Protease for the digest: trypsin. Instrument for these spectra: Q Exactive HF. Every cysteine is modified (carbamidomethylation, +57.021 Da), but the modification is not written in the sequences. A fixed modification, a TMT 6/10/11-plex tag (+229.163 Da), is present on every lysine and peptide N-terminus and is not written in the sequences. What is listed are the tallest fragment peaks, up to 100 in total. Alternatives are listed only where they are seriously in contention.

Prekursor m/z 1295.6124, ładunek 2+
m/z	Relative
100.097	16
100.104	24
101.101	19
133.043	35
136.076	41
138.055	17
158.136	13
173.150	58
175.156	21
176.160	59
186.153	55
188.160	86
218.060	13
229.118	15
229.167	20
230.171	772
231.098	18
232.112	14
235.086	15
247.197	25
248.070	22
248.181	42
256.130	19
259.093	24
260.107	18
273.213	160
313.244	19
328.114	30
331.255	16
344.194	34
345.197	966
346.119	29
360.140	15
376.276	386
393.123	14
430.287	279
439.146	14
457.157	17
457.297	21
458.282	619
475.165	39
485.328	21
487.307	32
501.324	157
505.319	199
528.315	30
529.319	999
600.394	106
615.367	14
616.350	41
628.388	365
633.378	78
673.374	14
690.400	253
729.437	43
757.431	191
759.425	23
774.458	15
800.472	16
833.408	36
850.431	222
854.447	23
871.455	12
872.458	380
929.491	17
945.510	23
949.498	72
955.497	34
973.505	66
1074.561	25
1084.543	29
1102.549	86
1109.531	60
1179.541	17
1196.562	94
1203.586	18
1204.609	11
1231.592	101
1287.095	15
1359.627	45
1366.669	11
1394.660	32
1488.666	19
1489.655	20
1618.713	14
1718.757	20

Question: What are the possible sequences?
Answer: DLAVEDTEEYSCVCGQEK
Estimated confidence: 99%
Other contenders: none

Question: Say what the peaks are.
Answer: Imm-C(cam) (133.043), Imm-Y (136.076), internal-CG (218.060), internal-VE (229.118), intact tag (230.171), internal-TE (231.098), internal-CV-CO (232.112), internal-SC (248.070), internal-EE (259.093), internal-CV (260.107), b1 (345.197), internal-CGQ (346.119), internal-TEE (360.140), y1 (376.276), a2 (430.287), b2 (458.282), internal-EDTE (475.165), y2-H2O (487.307), a3 (501.324), y2 (505.319), b3 (529.319), a4 (600.394), y3-H2O (615.367), y3-NH3 (616.350), b4 (628.388), y3 (633.378), y4-NH3 (673.374), y4 (690.400), a5 (729.437), b5 (757.431), y5-NH3 (833.408), y5 (850.431), b6-H2O (854.447), b6 (872.458), a7 (945.510), y6 (949.498), b7-H2O (955.497), b7 (973.505), a8 (1074.561), b8-H2O (1084.543), b8 (1102.549), y7 (1109.531), y8-NH3 (1179.541), y8 (1196.562), b9 (1231.592), prec-NH3^2 (1287.095), y9 (1359.627), b10 (1394.660), y10 (1488.666), y12 (1718.757)

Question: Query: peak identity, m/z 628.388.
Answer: m/z: 628.388 | Ion: b4 | Description: the first 4 residues (DLAV), charge 1+

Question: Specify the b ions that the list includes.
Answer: b1, b2, b3, b4, b5, b6, b7, b8, b9 and b10.

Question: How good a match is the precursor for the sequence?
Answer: Computed m/z 1295.6063, giving +4.7 ppm error.